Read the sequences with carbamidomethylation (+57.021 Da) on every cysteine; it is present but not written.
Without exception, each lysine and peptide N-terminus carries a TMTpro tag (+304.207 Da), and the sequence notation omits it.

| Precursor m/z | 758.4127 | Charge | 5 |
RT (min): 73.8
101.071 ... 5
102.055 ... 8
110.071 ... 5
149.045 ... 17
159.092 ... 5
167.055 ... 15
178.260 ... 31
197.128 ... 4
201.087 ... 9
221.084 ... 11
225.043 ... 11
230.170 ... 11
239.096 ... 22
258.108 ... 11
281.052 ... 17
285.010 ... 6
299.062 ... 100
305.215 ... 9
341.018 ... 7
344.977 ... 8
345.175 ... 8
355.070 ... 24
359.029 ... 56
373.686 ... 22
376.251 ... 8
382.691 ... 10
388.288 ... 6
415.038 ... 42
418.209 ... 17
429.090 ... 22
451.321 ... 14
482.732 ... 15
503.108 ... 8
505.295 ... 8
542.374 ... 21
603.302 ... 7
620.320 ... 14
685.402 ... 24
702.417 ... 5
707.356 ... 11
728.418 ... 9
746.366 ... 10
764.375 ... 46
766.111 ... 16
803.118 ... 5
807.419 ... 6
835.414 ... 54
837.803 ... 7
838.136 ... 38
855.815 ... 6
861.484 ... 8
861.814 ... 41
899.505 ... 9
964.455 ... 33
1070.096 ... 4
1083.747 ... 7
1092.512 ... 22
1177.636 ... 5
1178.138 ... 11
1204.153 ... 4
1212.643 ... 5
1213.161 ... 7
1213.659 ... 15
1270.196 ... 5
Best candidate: AEDSGAEQLASEIEPSREESWVSIKK, near certain, 99%
Modifications: only the fixed ones
Elemental formula: C146[13C]21H270N36[15N]6O56
Theoretical neutral mass: 3787.0097 Da
Mass error: +4.6 ppm
Bond coverage: 15 of 25
Protein's organism: Mus musculus
Residues the ladder does not order: S11-E12, P15-V22, S23-K25
Peak annotations: 101.071 is Q immonium | 102.055 is E immonium | 159.092 is W immonium | 258.108 is GAE internal | 305.215 is tag ion | 376.251 is b1 | 451.321 is y1 | 505.295 is b2 | 542.374 is y4++ | 620.320 is b3 | 685.402 is y12+++ | 707.356 is b4 | 728.418 is y13+++ | 746.366 is b5-H2O | 764.375 is b5 | 766.111 is y14+++ | 807.419 is a6 | 835.414 is b6 | 838.136 is y16+++ | 861.814 is y17+++ | 899.505 is y18+++ | 964.455 is b7 | 1083.747 is y4 | 1092.512 is b8

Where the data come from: Origin (species): Mus musculus. Experimental condition: material: heart. The proteins underwent trypsin digestion. Measured on Orbitrap Fusion Lumos (HCD).